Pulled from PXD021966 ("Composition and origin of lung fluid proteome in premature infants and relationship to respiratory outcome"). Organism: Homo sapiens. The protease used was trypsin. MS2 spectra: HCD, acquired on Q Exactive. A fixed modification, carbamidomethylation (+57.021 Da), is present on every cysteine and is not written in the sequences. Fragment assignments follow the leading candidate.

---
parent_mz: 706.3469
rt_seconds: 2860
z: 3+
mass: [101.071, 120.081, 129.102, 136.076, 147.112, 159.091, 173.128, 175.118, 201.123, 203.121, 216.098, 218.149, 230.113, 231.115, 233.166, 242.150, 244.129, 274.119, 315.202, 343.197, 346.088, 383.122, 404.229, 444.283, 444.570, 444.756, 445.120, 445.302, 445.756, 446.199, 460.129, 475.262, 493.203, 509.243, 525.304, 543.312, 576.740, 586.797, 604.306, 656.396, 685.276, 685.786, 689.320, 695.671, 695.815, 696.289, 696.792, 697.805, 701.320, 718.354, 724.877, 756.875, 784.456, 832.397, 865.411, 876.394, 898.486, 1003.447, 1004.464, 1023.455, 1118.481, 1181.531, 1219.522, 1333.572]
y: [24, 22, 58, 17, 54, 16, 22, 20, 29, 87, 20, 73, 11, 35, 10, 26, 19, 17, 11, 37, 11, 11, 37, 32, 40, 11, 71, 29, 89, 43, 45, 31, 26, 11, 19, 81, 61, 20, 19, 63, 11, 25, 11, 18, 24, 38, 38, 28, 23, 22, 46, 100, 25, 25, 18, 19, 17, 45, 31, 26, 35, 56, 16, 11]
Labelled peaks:
* 147.11 = y_1 +K
* 218.15 = y_2 +A
* 404.23 = y_3 +W
* 475.26 = y_4 +A
* 604.31 = y_5 +E
* 718.35 = y_6 +N
* 832.40 = y_7 +N
* 1003.45 = y_9 +GN
* 1118.48 = y_10 +D
* 1219.52 = y_11 +T
* 1333.57 = y_12 +N
* 244.13 = b_2 +KD
* 343.20 = b_3 +V
* 543.31 = b_5 +TV
* 656.40 = b_6 +L
* 784.46 = b_7 +Q
* 898.49 = b_8 +N
* 129.10 = y_1-18
* 201.12 = y_2-17
* 701.32 = y_6-17
* 525.30 = b_5-18
* 315.20 = a_3
* 101.07 = Q immonium
* 159.09 = W immonium
Best candidate: KDVTVLQNTDGNNNEAWAK
Confidence: confident, 99%
Close rivals: none
Monoisotopic mass: 2116.0185 Da; Error: +0.2 ppm; Intensity explained: 38%; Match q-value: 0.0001; Peptide ends: one end was not made by the enzyme; Order taken from the database: K1-D2, T4-V5, G11-N12